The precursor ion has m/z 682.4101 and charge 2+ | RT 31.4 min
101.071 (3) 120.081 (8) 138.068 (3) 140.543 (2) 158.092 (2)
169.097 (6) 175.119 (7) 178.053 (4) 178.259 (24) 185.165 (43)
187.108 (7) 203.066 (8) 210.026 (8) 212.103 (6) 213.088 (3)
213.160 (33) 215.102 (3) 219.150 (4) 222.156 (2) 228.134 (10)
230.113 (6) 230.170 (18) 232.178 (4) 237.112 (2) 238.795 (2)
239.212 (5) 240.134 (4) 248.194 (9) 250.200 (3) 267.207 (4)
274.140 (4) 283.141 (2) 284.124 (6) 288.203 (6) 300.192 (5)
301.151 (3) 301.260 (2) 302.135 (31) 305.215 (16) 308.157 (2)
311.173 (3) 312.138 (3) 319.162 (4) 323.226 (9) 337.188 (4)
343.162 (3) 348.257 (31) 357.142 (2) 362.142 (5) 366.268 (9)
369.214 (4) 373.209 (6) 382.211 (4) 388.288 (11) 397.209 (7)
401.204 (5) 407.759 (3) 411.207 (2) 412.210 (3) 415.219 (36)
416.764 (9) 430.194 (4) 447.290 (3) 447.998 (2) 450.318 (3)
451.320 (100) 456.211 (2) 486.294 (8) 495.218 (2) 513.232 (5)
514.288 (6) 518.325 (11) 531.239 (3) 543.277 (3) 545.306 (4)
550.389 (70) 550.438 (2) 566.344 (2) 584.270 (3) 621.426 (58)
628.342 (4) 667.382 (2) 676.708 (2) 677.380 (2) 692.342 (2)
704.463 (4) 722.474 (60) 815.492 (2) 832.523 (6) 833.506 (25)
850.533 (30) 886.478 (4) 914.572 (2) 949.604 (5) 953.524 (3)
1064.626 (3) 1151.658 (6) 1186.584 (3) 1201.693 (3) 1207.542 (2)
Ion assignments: y1 +K(tmtpro) (451.320), y2 +V (550.389), y3 +A (621.426), y4 +T (722.474), y5 +Q (850.533), y6 +V (949.604), y7 +D (1064.626), y8 +S (1151.658), b2 +LV (213.160), b3 +S (300.192), b4 +D (415.219), b5 +V (514.288), y4-H2O (704.463), y5-H2O (832.523), y5-NH3 (833.506), y5-H2O²⁺ (416.764), b4-H2O (397.209), a2 (185.165), a5 (486.294), internal-VS-H2O (169.097), internal-VS (187.108), internal-SD (203.066), internal-QT-H2O (212.103), internal-DV (215.102), internal-VQ (228.134), internal-QT (230.113), internal-QTA-H2O (283.141), internal-VSD-H2O (284.124), internal-QTA (301.151), internal-VSD (302.135), internal-DVQ (343.162), internal-VSDV (401.204), internal-SDVQ (430.194), immonium Q (101.071), intact tag (305.215)
Suggested sequence: LVSDVQTAVK(tmtpro)
Match confidence: confident
Formula: C54[13C]7H107N13[15N]2O19
Precursor error: +1.0 ppm
Share of listed intensity explained: 67%
Backbone bonds with an ion: 8 of 9
Source protein: Prosaposin (Psap, Q61207)
Position in protein: 203-212
Species: Mus musculus
Observed mass: 1362.806 Da
Stretches of unproven order: L1-V2

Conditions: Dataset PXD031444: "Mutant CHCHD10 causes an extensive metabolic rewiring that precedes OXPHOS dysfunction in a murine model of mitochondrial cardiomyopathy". The sample derives from Mus musculus. Experimental condition: material: heart. Protein digestion was performed with trypsin. How were the spectra acquired? On Orbitrap Fusion Lumos, using HCD.